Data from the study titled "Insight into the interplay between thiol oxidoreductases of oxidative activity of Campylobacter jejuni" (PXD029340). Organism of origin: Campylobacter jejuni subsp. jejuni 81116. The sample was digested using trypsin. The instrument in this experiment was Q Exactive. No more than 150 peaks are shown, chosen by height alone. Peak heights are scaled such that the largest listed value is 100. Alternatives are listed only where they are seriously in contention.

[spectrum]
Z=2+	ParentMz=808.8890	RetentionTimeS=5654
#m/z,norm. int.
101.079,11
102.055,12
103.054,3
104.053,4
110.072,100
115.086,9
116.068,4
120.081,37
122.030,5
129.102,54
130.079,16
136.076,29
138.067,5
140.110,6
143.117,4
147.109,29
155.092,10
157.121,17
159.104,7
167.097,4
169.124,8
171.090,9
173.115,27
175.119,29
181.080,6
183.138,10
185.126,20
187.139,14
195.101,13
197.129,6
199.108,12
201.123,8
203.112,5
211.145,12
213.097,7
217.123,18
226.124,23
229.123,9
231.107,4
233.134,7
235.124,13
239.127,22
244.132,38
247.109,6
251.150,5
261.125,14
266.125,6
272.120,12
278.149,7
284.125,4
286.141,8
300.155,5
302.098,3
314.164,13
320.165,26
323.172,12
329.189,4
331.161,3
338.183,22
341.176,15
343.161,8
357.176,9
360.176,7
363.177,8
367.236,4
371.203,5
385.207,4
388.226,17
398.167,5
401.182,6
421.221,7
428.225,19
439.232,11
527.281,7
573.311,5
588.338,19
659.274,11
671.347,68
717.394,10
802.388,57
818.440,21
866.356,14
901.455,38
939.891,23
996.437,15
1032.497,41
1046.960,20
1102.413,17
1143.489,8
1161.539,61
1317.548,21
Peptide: LADGVEMVMPGENVR
Confidence in the match: near certain
Formula: C67H113N19O23S2
Monoisotopic mass: 1615.7698 Da
Explained intensity: 27%
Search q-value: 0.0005
Measured neutral mass: 1615.763 Da
Residues the ladder does not order: L1-A2, P10-E12, N13-V14
Explained peaks: 671.347 (y6), 1161.539 (y10), 802.388 (y7), 1032.497 (y9), 901.455 (y8), 175.119 (y1), 185.126 (b2), 388.226 (y3), 102.055 (immonium E), 357.176 (b4), 286.141 (int GVE), 343.161 (int ENV), 398.167 (int PGEN), 300.155 (b3), 371.203 (y3-NH3), 284.125 (int PGE), 104.053 (immonium M)